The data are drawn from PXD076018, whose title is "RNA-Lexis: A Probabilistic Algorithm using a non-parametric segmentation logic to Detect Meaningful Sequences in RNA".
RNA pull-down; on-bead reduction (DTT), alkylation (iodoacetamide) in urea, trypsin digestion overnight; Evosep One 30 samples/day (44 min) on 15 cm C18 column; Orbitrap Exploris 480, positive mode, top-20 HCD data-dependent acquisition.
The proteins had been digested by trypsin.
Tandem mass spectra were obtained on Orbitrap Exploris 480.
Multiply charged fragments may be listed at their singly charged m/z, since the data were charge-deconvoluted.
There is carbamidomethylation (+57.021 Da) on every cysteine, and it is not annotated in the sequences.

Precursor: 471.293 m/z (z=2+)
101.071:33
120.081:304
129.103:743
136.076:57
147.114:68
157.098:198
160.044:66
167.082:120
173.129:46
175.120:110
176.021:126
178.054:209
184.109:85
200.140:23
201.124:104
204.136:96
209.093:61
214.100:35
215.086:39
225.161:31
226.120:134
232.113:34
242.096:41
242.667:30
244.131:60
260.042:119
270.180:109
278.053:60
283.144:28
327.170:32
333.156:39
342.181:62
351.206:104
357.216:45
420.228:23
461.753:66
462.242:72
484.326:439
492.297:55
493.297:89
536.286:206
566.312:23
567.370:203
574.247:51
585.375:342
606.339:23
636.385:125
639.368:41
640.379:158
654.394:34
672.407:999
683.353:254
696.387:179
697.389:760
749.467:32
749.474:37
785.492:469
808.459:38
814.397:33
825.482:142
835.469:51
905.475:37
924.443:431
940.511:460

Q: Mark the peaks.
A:
* 175.12 = y(1)
* 484.33 = y(4)
* 242.67 = y(4)++
* 585.38 = y(5)
* 672.41 = y(6)
* 785.49 = y(7)
* 157.10 = b(2)
* 270.18 = b(3)
* 357.22 = b(4)
* 567.37 = y(5)-H2O
* 749.47 = b(8)-H2O
* 129.10 = a(2)
* 173.13 = internal-IS-CO
* 201.12 = internal-IS

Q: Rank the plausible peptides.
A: {"GVISTPVIR": 0.99}